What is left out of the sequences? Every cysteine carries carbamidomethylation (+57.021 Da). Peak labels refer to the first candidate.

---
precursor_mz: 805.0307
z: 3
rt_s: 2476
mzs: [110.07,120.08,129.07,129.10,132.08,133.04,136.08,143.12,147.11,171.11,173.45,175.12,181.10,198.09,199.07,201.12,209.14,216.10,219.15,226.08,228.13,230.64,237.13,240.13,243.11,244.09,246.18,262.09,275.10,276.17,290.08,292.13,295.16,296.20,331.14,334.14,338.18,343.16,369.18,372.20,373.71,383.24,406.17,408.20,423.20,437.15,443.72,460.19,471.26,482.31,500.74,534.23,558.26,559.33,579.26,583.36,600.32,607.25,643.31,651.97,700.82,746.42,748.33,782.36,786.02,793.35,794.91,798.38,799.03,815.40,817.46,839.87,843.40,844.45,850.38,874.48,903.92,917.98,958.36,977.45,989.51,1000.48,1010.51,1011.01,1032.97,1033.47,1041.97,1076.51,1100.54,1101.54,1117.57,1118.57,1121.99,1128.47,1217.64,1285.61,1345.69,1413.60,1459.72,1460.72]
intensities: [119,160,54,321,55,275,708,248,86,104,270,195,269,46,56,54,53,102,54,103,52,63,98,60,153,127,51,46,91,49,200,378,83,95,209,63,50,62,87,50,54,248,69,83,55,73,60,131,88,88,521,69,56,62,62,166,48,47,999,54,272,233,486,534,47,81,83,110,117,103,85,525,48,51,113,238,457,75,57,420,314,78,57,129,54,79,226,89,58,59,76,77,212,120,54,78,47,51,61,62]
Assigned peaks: 175.12 [y1+] | 230.64 [y3++] | 295.16 [y4++] | 815.40 [y6+] | 408.20 [y6++] | 443.72 [y7++] | 1000.48 [y8+] | 500.74 [y8++] | 558.26 [y9++] | 1285.61 [y11+] | 643.31 [y11++] | 700.82 [y12++] | 782.36 [y13++] | 839.87 [y14++] | 903.92 [y15++] | 977.45 [y16++] | 1041.97 [y17++] | 1121.99 [y18++] | 748.33 [y18+++] | 786.02 [y19+++] | 171.11 [b2+] | 331.14 [b3+] | 460.19 [b4+] | 607.25 [b5+] | 850.38 [b7+] | 1128.47 [b9+] | 1413.60 [b12+] | 798.38 [y6-NH3+] | 1032.97 [y17-H2O++] | 1033.47 [y17-NH3++] | 143.12 [a2+] | 579.26 [a5+] | 799.03 [prec-H2O+++] | 262.09 [int. CE-CO] | 276.17 [int. FK] | 290.08 [int. CE] | 343.16 [int. IDN] | 437.15 [int. CEF] | 120.08 [immonium F] | 133.04 [immonium C(cam)] | 136.08 [immonium Y]
Rank 1: GLCEFKDYDGIDNAPEERER
Chance of being right: 99%
PTMs: only the fixed ones; Elemental formula: C101H153N29O38S; Theoretical neutral mass: 2412.0652 Da; Bond coverage: 16 of 19; Residues the ladder does not order: G10-I11, P15-E16, R18-E19
Apparently also in the isolation window: YQNQTDGDGNTGEFVKDQVQDGAYTVHVK [z=4] - 147.11 [y1+] | 246.18 [y2+] | 292.13 [b2+] | 383.24 [y3+] | 406.17 [b3+] | 482.31 [y4+] | 534.23 [b4+] | 583.36 [y5+] | 746.42 [y6+] | 817.46 [y7+] | 874.48 [y8+] | 989.51 [y9+] | 1117.57 [y10+] | 1459.72 [y13+]

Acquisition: The study's record names Sulfurospirillum multivorans and Sulfurospirillum cavolei NBRC 109482. Sample details: material: cells; extract: crude extract, short SDS gel cleanup. Proteins were cut into peptides with trypsin. Data were collected with HCD fragmentation on Orbitrap Fusion.